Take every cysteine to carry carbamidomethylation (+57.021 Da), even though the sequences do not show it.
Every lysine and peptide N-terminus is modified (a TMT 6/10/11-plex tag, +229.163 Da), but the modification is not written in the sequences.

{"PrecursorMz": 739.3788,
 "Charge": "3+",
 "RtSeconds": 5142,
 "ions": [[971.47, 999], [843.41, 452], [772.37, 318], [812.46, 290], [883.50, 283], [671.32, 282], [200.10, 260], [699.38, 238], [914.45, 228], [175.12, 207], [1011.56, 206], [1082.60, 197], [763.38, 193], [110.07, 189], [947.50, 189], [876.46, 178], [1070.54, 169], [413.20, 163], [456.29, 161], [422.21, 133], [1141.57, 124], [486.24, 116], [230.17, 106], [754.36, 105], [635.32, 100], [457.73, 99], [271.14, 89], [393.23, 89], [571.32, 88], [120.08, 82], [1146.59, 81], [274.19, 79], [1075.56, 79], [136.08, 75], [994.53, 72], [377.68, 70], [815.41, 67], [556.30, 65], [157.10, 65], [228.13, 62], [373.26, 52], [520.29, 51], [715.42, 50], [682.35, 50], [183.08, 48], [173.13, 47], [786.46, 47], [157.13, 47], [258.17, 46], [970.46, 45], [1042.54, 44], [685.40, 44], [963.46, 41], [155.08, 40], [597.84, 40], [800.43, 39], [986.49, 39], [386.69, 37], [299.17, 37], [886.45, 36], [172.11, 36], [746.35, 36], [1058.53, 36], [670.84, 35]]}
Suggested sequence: YYDTAAGVAQAIQDM[Oxidation]VVR (prob. 99%)
Modifications: oxidation on M15
Elemental formula: C94[13C]4H155N24[15N]O31S
Monoisotopic mass: 2215.1146 Da
Mass error: -0.0 ppm
Share of listed intensity explained: 80%
Bonds covered: 17 of 17
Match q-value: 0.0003
Taxon: Synechococcus elongatus
Fragment ions: Y immonium at 136.08; internal GV at 157.10; internal AQ-CO at 172.11; y1 at 175.12; internal AQ at 200.10; internal AGV at 228.13; tag ion at 230.17; internal AQA at 271.14; y2 at 274.19; internal VAQ at 299.17; y3 at 373.26; b1 at 393.23; y4-CH4SO at 456.29; y4 at 520.29; b2 at 556.30; y5-CH4SO at 571.32; y5 at 635.32; b3 at 671.32; y6-CH4SO at 699.38; y6-NH3 at 746.35; b4-H2O at 754.36; y6 at 763.38; b4 at 772.37; y7-CH4SO at 812.46; a5 at 815.41; b5 at 843.41; y7 at 876.46; y8-CH4SO at 883.50; a6 at 886.45; b6 at 914.45; y8 at 947.50; b7 at 971.47; y9-CH4SO at 1011.56; a8 at 1042.54; y9-NH3 at 1058.53; b8 at 1070.54; y9 at 1075.56; y10-CH4SO at 1082.60; b9 at 1141.57; y10 at 1146.59

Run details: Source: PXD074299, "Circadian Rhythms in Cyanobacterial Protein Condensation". Species: Synechococcus elongatus PCC 7942 = FACHB-805. Sample conditions: strain: PCC 7942; time: dawn; extract: insoluble pellet fraction. Protease used: trypsin. Acquisition: HCD on Orbitrap Fusion Lumos.